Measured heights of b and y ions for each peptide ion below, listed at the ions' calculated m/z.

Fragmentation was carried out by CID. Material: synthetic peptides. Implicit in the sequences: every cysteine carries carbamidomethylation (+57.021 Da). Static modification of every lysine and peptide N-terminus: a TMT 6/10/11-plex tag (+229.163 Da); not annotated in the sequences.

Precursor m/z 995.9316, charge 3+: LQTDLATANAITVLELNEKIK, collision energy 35
  1943.194 [29] (y13)
  1897.084 [29] (b16)
  1829.151 [29] (y12)
  1784.000 [71] (b15)
  1758.114 [57] (y11)
  1654.958 [71] (b14)
  1645.030 [271] (y10)
  1543.982 [114] (y9)
  1541.874 [43] (b13)
  1444.914 [457] (y8)
  1442.805 [71] (b12)
  1341.758 [271] (b11)
  1331.830 [514] (y7)
  1322.270 [371] (y20 2+)
  1305.760 [984] (b20 2+)
  1258.241 [342] (y19 2+)
  1249.218 [870] (b19 2+)
  1228.673 [285] (b10)
  1207.717 [114] (y18 2+)
  1202.787 [500] (y6)
  1157.636 [243] (b9)
  1150.204 [999] (y17 2+)
  1093.662 [271] (y16 2+)
  1089.703 [599] (y5)
  1058.143 [271] (y15 2+)
  1043.593 [214] (b8)
  1007.619 [57] (y14 2+)
  975.660 [285] (y4)
  972.556 [314] (b7)
  972.101 [157] (y13 2+)
  915.079 [114] (y12 2+)
  879.561 [128] (y11 2+)
  871.509 [599] (b6)
  846.618 [285] (y3)
  823.019 [271] (y10 2+)
  800.472 [457] (b5)
  772.495 [100] (y9 2+)
  722.961 [143] (y8 2+)
  687.387 [984] (b4)
  666.419 [157] (y7 2+)
  601.897 [243] (y6 2+)
  572.361 [71] (b3)
  545.355 [100] (y5 2+)
  489.360 [214] (y2)
  488.334 [57] (y4 2+)
  471.313 [171] (b2)
  423.812 [157] (y3 2+)
  376.276 [328] (y1)
  343.254 [114] (b1)

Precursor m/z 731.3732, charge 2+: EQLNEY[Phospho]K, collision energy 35
  1103.534 [60] (y6)
  1086.471 [869] (b6)
  975.475 [609] (y5)
  862.391 [759] (y4)
  843.441 [549] (b5)
  748.348 [50] (y3)
  714.398 [999] (b4)
  619.305 [589] (y2)
  600.355 [659] (b3)
  552.270 [20] (y6 2+)
  488.241 [180] (y5 2+)
  487.271 [739] (b2)
  431.699 [20] (y4 2+)
  376.276 [410] (y1)
  359.213 [609] (b1)

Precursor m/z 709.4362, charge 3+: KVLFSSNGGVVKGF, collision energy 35
  1447.867 [26] (b10)
  1440.805 [26] (y12)
  1348.799 [13] (b9)
  1327.721 [66] (y11)
  1291.777 [13] (b8)
  1234.756 [26] (b7)
  1180.652 [118] (y10)
  1120.713 [39] (b6)
  1093.620 [118] (y9)
  1033.681 [53] (b5)
  1006.588 [145] (y8)
  981.111 [13] (b13 2+)
  946.649 [105] (b4)
  892.545 [342] (y7)
  835.524 [210] (y6)
  799.581 [105] (b3)
  778.502 [145] (y5)
  773.971 [381] (b11 2+)
  724.437 [670] (b10 2+)
  686.497 [131] (b2)
  679.434 [776] (y4)
  674.903 [999] (b9 2+)
  664.364 [13] (y11 2+)
  646.392 [421] (b8 2+)
  617.882 [381] (b7 2+)
  590.830 [26] (y10 2+)
  587.428 [92] (b1)
  580.366 [513] (y3)
  560.860 [184] (b6 2+)
  547.314 [53] (y9 2+)
  517.344 [210] (b5 2+)
  503.798 [53] (y8 2+)
  473.828 [395] (b4 2+)
  400.294 [408] (b3 2+)
  343.752 [171] (b2 2+)
  294.218 [105] (b1 2+)